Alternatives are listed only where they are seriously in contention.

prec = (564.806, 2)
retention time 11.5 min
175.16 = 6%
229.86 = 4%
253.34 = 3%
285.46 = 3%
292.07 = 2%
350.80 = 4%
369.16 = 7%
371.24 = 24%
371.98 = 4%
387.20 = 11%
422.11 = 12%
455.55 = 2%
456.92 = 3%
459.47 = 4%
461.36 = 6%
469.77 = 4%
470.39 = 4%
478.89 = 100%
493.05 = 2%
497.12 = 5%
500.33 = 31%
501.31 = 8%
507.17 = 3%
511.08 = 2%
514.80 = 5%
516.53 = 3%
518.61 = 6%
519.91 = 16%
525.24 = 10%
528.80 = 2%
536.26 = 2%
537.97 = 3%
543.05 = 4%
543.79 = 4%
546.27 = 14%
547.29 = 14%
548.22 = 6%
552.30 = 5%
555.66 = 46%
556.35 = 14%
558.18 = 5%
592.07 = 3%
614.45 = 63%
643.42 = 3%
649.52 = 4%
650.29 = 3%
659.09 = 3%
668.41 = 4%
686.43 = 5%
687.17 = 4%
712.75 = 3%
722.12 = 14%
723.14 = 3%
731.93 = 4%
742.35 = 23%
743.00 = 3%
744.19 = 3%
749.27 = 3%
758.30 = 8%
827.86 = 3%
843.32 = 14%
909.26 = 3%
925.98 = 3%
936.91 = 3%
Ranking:
1. GDLTKNEPVR - 99%
PTMs: none; Elemental formula: C47H81N15O17; Calculated monoisotopic mass: 1127.5935 Da; Explained intensity: 59%; Cleavages seen: 7 of 9; Species: Akkermansia muciniphila; Observed mass: 1127.597 Da; Order not fixed by the main ion series: G1-D2, P8-V9
Labelled peaks:
175.16 = 6% "y1"
229.86 = 4% "n/a"
253.34 = 3% "n/a"
285.46 = 3% "n/a"
292.07 = 2% "n/a"
350.80 = 4% "n/a"
369.16 = 7% "b4-H2O"
371.24 = 24% "y3"
371.98 = 4% "n/a"
387.20 = 11% "b4"
422.11 = 12% "y7(2+)"
455.55 = 2% "n/a"
456.92 = 3% "n/a"
459.47 = 4% "n/a"
461.36 = 6% "n/a"
469.77 = 4% "n/a"
470.39 = 4% "n/a"
478.89 = 100% "y8(2+)"
493.05 = 2% "n/a"
497.12 = 5% "n/a"
500.33 = 31% "y4"
501.31 = 8% "y4 iso1"
507.17 = 3% "n/a"
511.08 = 2% "n/a"
514.80 = 5% "n/a"
516.53 = 3% "n/a"
518.61 = 6% "n/a"
519.91 = 16% "n/a"
525.24 = 10% "n/a"
528.80 = 2% "n/a"
536.26 = 2% "n/a"
537.97 = 3% "n/a"
543.05 = 4% "n/a"
543.79 = 4% "n/a"
546.27 = 14% "n/a"
547.29 = 14% "n/a"
548.22 = 6% "n/a"
552.30 = 5% "n/a"
555.66 = 46% "parent-H2O(2+)"
556.35 = 14% "n/a"
558.18 = 5% "n/a"
592.07 = 3% "n/a"
614.45 = 63% "y5"
643.42 = 3% "n/a"
649.52 = 4% "n/a"
650.29 = 3% "n/a"
659.09 = 3% "n/a"
668.41 = 4% "n/a"
686.43 = 5% "n/a"
687.17 = 4% "n/a"
712.75 = 3% "n/a"
722.12 = 14% "n/a"
723.14 = 3% "n/a"
731.93 = 4% "n/a"
742.35 = 23% "y6"
743.00 = 3% "n/a"
744.19 = 3% "n/a"
749.27 = 3% "n/a"
758.30 = 8% "b7"
827.86 = 3% "n/a"
843.32 = 14% "y7"
909.26 = 3% "n/a"
925.98 = 3% "n/a"
936.91 = 3% "n/a"

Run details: Taxon: Akkermansia muciniphila ATCC BAA-835. Sample conditions: strain: Muc T (ATCC BAA-835); material: cells; genotype: wild type; medium: basal medium with 0.5% purified mucin; time: 15 h. Cleavage enzyme: trypsin. Note that the data were acquired on LTQ Orbitrap with CID fragmentation. Fragment tolerance: 0.5 m/z.